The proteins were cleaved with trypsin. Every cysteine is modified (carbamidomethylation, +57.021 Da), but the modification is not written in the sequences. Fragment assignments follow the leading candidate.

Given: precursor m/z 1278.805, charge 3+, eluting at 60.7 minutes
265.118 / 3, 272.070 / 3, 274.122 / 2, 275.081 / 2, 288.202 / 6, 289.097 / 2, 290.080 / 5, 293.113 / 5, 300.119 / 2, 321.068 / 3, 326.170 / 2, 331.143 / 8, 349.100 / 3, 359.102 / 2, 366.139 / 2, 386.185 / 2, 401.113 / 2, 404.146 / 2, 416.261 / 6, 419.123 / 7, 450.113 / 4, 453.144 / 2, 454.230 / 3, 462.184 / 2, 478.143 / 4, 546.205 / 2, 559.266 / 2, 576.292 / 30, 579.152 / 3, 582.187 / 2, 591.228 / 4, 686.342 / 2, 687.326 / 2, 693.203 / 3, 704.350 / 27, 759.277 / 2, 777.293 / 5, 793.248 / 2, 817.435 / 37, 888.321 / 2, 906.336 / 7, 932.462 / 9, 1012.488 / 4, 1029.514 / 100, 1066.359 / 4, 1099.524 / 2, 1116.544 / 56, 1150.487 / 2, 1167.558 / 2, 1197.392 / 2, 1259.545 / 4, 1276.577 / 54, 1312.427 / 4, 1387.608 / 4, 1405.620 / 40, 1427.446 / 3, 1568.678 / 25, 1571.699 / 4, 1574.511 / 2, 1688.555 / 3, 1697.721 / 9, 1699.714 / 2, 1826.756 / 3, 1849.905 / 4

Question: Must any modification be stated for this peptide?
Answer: Nope.

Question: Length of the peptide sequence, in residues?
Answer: It contains 30 residues.

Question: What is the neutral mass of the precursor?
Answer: 3833.393 Da, found by subtracting 1.00728 from the m/z and multiplying the difference by 3.

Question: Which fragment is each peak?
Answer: y8 1029.514, y9 1116.544, y10 1276.577, y11 1405.620, y6 817.435, y4 576.292, y5 704.350, y12 1568.678, y7 932.462, y13 1697.721, b3 331.143, b8 906.336, int. EEC 419.123, y2 288.202, y3 416.261, int. EC 290.080, b7 777.293, int. EY 293.113, b11 1312.427, b9 1066.359, b5 591.228, y8-NH3 1012.488, int. CGME 478.143, y10-NH3 1259.545, int. CCE 450.113, y11-H2O 1387.608, b12 1427.446, int. CCEE 579.152, int. PDLQ 454.230, int. EY-CO 265.118, int. CGM 349.100, int. CC 321.068, int. EC-H2O 272.070, y14 1826.756, b14 1688.555, b2 274.122, int. EEC-H2O 401.113, int. QC 289.097, y5-NH3 687.326, b8-H2O 888.321, int. PDL 326.170, y9-NH3 1099.524, y4-NH3 559.266, int. SPD 300.119, b4 462.184, int. NC 275.081, int. YEC 453.144, b13 1574.511, b10 1197.392, int. CEEY 582.187, b7-H2O 759.277

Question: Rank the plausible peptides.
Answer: LCGMEGEECMDDFNCCEEYECSPDLQCQLR (high)

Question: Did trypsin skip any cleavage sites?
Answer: No missed sites.

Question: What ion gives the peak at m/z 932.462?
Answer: What appears at m/z 932.462 is y7, namely the last 7 residues (DLQCQLR), charge 1+.